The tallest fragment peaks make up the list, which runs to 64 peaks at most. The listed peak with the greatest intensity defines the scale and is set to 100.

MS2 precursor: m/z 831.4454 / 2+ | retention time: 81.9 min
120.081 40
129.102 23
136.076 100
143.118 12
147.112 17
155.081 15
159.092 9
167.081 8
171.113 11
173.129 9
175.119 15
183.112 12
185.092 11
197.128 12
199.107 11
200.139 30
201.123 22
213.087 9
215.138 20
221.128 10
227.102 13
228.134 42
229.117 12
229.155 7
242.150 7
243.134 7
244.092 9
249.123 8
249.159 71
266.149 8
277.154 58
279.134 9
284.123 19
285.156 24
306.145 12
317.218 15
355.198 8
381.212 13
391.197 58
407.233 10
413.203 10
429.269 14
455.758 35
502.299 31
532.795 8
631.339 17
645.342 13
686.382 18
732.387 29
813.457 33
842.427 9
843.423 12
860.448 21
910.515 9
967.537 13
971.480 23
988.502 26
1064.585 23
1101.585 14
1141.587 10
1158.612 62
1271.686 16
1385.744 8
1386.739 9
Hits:
1. YLNLGLQQTEGQGLK: high, 99%
Modified residues: none
Matched intensity: 59%
Cleavages seen: 11 of 14
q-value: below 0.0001
Protein: Carboxylic ester hydrolase (ces3, Q1LUZ9)
Location: 514-528
Observed mass: 1660.876 Da
Fragment assignments: 129.10 [y1-H2O], 136.08 [imm Y], 143.12 [internal LG-CO], 147.11 [y1], 171.11 [internal LG], 200.14 [internal LN-CO], 228.13 [internal LN], 242.15 [internal LQ], 249.16 [a2], 277.15 [b2], 285.16 [internal NLG], 317.22 [y3], 391.20 [b3], 502.30 [y5], 631.34 [y6], 732.39 [y7], 842.43 [y8-H2O], 843.42 [y8-NH3], 860.45 [y8], 971.48 [y9-NH3], 988.50 [y9], 1101.59 [y10], 1141.59 [y11-NH3], 1158.61 [y11], 1271.69 [y12], 1385.74 [y13], 1386.74 [y13 M+1]

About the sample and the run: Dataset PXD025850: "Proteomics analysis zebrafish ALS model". Species: Danio rerio. Larvae lysed, TCA/acetone precipitation, urea, DTT reduction, iodoacetamide alkylation, trypsin digestion, C18 ZipTip cleanup; Easy-nLC II nanoLC on C18 column coupled to Q Exactive, data-dependent top17, 140 min gradient. Cleaved with trypsin. The mass spectrometer was Q Exactive.